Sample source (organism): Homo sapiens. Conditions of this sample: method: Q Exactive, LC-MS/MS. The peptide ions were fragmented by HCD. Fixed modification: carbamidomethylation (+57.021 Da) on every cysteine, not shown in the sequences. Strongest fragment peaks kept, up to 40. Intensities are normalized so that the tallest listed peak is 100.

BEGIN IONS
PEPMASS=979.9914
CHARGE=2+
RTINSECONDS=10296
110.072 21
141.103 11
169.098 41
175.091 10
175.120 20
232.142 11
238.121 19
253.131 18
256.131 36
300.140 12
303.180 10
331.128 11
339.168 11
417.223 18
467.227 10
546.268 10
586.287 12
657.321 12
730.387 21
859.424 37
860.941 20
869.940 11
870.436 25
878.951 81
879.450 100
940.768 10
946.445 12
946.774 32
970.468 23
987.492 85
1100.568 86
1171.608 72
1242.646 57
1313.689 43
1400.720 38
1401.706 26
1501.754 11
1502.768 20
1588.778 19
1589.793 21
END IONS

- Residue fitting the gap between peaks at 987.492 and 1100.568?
  The two peaks differ by 113.076; this matches leucine or isoleucine (L/I), residue mass 113.084.

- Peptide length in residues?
  20 residues long.

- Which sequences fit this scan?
  AMPASTSAAALQEALENAGR
Reliability: 0.99

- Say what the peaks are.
  y1 175.120
y2 232.142
y3 303.180
y4 417.223
y5 546.268
y7 730.387
y8 859.424
y9 987.492
y10 1100.568
y11 1171.608
y12 1242.646
y13 1313.689
y14 1400.720
y15 1501.754
y18 2+ 878.951
b3 300.140
y9-NH3 970.468
y18-H2O 2+ 869.940
y18-NH3 2+ 870.436
a2 175.091
internal PA-CO 141.103
internal PA 169.098
internal PAS-H2O 238.121
internal PAS 256.131
y18 2+ isotope 879.450

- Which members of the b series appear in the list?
  b3.

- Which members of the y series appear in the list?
  y1, y2, y3, y4, y5, y7, y8, y9, y10, y11, y12, y13, y14, y15 and y18.

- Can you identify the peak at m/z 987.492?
  For m/z 987.492, the assignment is y9: the last 9 residues (QEALENAGR), charge 1+.

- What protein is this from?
  Nuclear pore complex protein Nup155 (NUP155, O75694), residues 9 to 28.